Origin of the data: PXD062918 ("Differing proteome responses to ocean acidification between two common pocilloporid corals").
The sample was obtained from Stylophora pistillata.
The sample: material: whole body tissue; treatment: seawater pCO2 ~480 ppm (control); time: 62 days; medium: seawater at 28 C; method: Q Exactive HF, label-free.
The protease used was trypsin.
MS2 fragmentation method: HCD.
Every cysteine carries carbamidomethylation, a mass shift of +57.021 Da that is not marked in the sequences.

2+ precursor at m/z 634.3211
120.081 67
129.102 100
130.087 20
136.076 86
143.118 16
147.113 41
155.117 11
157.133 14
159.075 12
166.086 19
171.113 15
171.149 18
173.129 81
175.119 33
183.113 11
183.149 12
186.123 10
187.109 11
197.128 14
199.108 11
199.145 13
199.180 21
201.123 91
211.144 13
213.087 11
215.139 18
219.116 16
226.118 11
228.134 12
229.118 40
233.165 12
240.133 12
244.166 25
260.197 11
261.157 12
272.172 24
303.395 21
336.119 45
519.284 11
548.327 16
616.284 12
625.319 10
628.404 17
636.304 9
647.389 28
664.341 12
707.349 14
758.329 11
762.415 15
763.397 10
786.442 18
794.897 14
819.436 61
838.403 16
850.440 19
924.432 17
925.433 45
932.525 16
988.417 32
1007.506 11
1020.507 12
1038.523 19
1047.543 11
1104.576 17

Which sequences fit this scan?
YGDLGDVYIPR - 99%

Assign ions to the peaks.
175.119 y1; 272.172 y2; 647.389 y5; 762.415 y6; 819.436 y7; 932.525 y8; 1047.543 y9; 1104.576 y10; 336.119 b3; 625.319 parent-H2O 2+; 136.076 imm Y

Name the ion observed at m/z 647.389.
Identity of m/z 647.389: y5 - the last 5 residues (VYIPR), charge 1+.